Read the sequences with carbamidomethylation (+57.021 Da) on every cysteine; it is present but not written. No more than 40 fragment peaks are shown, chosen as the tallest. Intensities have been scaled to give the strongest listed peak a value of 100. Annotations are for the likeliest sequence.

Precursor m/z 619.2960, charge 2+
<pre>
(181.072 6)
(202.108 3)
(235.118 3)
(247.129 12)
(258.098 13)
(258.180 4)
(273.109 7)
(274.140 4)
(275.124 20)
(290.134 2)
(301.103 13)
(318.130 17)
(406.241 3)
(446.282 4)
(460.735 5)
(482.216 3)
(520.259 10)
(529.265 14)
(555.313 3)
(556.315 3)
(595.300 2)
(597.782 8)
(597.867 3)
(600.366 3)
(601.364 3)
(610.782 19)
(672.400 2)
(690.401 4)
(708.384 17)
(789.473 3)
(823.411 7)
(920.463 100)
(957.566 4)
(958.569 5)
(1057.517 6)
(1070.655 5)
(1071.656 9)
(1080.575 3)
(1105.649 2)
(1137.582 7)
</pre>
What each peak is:
482.216 y3
595.300 y4
708.384 y5
823.411 y6
920.463 y7
460.735 y7 2+
1057.517 y8
529.265 y8 2+
181.072 b1
318.130 b2
520.259 y8-H2O 2+
290.134 a2
610.782 precursor-NH3 2+
235.118 internal HP
ID: [Carbamyl]-HHPDLIFCR (99%)
Modifications: carbamylation on the N-terminus; Backbone bonds with an ion: 6 of 8; Species: Homo sapiens

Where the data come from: The origin of the sample is Homo sapiens. Conditions of this sample: strain: BT-474; material: cultured breast cancer cells; extract: full proteome, hydrophilic strong anion exchange fractionation; fraction: 7. Digestion: trypsin. Acquired with HCD fragmentation.